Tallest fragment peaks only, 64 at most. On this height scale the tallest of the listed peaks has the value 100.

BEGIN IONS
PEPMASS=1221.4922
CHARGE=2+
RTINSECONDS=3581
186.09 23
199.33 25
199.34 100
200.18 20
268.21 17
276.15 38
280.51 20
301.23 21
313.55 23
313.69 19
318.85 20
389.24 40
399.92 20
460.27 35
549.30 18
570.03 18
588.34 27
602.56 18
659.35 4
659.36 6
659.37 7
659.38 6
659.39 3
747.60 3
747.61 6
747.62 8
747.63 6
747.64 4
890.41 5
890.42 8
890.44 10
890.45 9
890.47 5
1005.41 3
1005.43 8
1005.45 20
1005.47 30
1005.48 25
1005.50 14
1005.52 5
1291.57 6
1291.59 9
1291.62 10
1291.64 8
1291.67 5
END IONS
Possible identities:
1. NADMSDDM(ox)QQDAVDC(cam)AAQALEK, probability 50%
2. NADM(ox)SDDMQQDAVDC(cam)AAQALEK, probability 40%
Too few site-determining ions to place the modification firmly.
Neutral mass: 2440.970 Da
Explained peaks, taking the likeliest candidate:
* 389.24 = y3
* 276.15 = y2
* 460.27 = y4
* 1005.47 = y9
* 588.34 = y5
* 186.09 = b2
* 890.44 = y8
* 659.37 = y6

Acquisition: Species of origin: Schistosoma mansoni. enzyme=trypsin. For these measurements the instrument was Q Exactive HF.